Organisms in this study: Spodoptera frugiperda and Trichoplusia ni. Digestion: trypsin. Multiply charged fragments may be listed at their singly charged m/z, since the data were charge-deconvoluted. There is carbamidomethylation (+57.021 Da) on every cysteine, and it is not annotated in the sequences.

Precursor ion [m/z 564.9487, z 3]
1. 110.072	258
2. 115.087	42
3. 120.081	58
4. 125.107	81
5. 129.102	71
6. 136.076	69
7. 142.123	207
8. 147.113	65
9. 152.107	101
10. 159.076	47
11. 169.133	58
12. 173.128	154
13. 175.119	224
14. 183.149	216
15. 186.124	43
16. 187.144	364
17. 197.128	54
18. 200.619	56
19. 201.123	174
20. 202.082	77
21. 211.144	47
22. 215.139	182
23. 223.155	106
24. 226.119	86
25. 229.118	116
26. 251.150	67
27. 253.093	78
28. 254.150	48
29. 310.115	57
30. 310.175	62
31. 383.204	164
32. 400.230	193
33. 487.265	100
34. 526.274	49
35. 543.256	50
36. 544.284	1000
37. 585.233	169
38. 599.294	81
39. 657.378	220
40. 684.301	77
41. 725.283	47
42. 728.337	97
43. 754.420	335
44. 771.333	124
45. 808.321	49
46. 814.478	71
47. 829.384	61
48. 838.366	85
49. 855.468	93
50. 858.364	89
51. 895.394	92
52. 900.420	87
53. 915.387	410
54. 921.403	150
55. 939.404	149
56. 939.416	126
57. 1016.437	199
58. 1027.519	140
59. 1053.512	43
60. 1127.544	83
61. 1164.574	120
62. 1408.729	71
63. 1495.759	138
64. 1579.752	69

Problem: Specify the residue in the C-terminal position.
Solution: R, that is, arginine.

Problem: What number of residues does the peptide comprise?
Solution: Peptide length = 16 residues.

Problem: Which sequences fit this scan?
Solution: LSNVDHGDTPIGSPQR
Match confidence: firm, 99%

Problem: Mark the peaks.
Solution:
110.072	Imm-H
173.128	a2
175.119	y1
183.149	internal-PI-CO
200.619	y3++
201.123	b2
202.082	internal-SN
211.144	internal-PI
226.119	internal-PQ
253.093	internal-DH
310.115	internal-DHG
383.204	y3-NH3
400.230	y3
487.265	y4
526.274	y5-H2O
544.284	y5
754.420	y7
838.366	b8
855.468	y8
921.403	b9-H2O
939.416	b9
1027.519	y10
1164.574	y11
1579.752	y15

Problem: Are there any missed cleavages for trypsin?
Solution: No.